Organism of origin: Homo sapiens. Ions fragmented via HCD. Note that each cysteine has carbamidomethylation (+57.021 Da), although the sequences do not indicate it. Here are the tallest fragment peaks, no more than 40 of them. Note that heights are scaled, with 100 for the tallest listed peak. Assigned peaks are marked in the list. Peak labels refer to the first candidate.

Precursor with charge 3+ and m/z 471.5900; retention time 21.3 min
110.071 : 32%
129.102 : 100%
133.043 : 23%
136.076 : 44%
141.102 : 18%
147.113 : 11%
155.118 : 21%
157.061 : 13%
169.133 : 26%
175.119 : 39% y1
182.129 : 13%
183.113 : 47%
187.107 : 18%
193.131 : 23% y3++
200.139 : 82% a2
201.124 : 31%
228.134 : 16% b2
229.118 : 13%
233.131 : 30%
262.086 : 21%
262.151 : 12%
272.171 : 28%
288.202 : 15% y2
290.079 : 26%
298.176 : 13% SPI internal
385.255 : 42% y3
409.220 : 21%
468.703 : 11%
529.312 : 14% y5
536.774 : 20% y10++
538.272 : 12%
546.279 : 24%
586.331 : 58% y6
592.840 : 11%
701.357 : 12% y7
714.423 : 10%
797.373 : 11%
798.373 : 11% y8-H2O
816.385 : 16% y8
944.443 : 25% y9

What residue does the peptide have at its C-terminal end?
R (arginine).

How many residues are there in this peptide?
Residue count: 13.

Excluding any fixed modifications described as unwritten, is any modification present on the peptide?
No, nothing to report.

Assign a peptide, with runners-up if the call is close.
NLIKQDDGGSPIR (prob. 0.99)

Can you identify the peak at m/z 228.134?
For m/z 228.134, the assignment is b2: the first 2 residues (NL), charge 1+.

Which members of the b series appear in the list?
b2.

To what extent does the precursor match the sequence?
m/z (calc) = 471.5879; error = +4.4 ppm.

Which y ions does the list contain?
y1, y2, y3, y5, y6, y7, y8, y9 and y10.